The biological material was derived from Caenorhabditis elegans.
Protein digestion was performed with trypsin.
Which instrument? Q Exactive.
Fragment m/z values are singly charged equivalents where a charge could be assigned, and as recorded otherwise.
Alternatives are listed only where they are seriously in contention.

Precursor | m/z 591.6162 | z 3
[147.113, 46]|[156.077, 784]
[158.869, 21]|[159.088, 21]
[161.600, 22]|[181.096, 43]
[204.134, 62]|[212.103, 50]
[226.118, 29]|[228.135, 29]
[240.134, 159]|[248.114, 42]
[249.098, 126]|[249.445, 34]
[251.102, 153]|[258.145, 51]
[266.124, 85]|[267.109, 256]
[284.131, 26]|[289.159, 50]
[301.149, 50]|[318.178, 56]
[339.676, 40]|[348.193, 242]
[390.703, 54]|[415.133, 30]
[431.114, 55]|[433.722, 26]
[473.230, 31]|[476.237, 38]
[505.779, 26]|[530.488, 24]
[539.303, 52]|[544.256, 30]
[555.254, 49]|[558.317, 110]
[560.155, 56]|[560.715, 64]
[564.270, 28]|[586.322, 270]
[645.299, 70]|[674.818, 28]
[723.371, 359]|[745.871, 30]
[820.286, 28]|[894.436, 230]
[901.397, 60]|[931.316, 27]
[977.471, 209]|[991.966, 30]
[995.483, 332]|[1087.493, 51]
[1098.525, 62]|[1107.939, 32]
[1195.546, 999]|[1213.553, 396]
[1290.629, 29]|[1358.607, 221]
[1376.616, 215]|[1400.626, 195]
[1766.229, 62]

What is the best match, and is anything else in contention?
RVGC[+57.0215]LHGNTMSYIQH [very high]

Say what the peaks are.
- y1, 156.077
- internal-SY, 251.102
- y2-H2O, 266.124
- y2-NH3, 267.109
- y2, 284.131
- b7++, 390.703
- b4, 473.230
- b10-NH3++, 555.254
- b6, 723.371
- b8, 894.436
- b9-H2O, 977.471
- b9, 995.483
- b11-H2O, 1195.546
- b11, 1213.553
- b12-H2O, 1358.607
- b12, 1376.616

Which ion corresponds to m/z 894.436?
Assignment for m/z 894.436: b8, i.e. the first 8 residues (RVGCLHGN), charge 1+.

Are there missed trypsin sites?
Cleavage was missed after R1, for a total of 1.